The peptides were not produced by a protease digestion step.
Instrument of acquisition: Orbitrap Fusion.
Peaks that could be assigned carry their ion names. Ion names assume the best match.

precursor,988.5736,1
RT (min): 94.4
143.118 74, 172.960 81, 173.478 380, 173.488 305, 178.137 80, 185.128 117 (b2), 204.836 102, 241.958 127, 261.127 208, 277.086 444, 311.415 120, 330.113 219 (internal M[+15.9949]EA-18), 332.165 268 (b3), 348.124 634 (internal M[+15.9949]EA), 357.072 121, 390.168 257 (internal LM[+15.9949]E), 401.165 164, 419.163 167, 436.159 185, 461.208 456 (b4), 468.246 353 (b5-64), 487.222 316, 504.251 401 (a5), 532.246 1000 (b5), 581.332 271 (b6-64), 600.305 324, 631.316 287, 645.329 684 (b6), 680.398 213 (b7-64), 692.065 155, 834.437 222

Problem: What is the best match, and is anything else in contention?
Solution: ALM[+15.9949]EALVLI (confidence 98%)

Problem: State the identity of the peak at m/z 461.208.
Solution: It is b4 at m/z 461.208: the first 4 residues (ALME), charge 1+.